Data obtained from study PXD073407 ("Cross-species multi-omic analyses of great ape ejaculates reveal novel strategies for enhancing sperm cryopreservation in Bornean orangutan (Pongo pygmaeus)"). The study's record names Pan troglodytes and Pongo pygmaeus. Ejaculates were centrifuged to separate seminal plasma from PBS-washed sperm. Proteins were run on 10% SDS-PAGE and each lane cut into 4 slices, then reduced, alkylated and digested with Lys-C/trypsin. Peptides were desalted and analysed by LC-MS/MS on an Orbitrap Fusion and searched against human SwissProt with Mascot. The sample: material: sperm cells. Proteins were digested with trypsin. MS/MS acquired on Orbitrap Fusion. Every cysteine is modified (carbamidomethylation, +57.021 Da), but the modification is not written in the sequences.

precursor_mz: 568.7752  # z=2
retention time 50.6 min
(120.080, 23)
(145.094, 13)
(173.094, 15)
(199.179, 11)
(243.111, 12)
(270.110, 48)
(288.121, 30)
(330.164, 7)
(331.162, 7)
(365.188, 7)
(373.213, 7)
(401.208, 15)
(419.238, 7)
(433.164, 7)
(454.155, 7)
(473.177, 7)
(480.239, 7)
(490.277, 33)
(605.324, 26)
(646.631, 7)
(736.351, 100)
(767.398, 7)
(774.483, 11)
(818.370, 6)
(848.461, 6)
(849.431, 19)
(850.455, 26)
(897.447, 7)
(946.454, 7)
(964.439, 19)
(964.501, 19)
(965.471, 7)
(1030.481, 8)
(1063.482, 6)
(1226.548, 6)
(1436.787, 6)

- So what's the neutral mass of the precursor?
  1135.536 Da, where the mass equals 2 times (m/z − 1.00728).

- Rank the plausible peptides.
  1. ATDIMDAMLR 99%

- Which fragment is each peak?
  b2 173.09; b3-H2O 270.11; b3 288.12; b4 401.21; y3 419.24; y4 490.28; y6 736.35; y7 849.43; y8-H2O 946.45

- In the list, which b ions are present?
  b2, b3 and b4.

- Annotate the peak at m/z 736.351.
  m/z 736.351 is labelled y6, which refers to the last 6 residues (MDAMLR), charge 1+.

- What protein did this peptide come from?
  AKAP3 isoform 1 (AKAP3, A0A6D2XEQ1, Pan troglodytes), residues 370 to 379.

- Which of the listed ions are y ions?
  y3, y4, y6 and y7.